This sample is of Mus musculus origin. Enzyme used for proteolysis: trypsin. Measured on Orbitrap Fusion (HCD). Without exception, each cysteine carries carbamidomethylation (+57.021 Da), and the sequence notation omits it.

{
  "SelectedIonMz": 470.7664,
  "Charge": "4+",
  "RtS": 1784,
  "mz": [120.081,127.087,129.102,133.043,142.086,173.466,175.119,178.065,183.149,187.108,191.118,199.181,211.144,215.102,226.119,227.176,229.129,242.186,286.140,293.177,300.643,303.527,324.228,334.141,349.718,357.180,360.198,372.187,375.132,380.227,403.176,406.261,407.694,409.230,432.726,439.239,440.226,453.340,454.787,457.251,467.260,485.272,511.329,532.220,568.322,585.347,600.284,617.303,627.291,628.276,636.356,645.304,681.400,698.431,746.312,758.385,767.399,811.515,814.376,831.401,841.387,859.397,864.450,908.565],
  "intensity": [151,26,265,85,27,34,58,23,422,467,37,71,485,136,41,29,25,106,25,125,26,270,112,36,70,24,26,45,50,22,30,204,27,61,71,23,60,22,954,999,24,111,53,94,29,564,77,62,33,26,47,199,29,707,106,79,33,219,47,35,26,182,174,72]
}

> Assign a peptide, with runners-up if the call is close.
DVCK(gg)ELLPLIKPQGR (confidence 99%)

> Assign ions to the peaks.
immonium C(cam) 133.043; y1 175.119; LP-CO internal 183.149; a2 187.108; LL-CO internal 199.181; LP internal 211.144; b2 215.102; PQ internal 226.119; LL internal 227.176; y4 2+ 229.129; IK internal 242.186; y5 2+ 293.177; y8 3+ 303.527; LLP internal 324.228; y6 2+ 349.718; y3 360.198; K(gg)E internal 372.187; b3 375.132; CK(gg) internal 403.176; y7 2+ 406.261; y4-H2O 439.239; y4-NH3 440.226; y8 2+ 454.787; y4 457.251; K(gg)EL-H2O internal 467.260; K(gg)EL internal 485.272; y9 2+ 511.329; CK(gg)E internal 532.220; y5-NH3 568.322; y5 585.347; CK(gg)EL internal 645.304; y6-NH3 681.400; y6 698.431; b5 746.312; y7 811.515; a6 831.401; b6-H2O 841.387; b6 859.397; y8 908.565

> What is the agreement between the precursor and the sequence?
Referenced to the computed m/z of 470.7660, the error is +0.8 ppm.

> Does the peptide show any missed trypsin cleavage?
No site was missed.

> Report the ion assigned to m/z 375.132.
The peak at m/z 375.132 is assigned to b3, which represents the first 3 residues (DVC), charge 1+.

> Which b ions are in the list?
b2, b3, b5 and b6.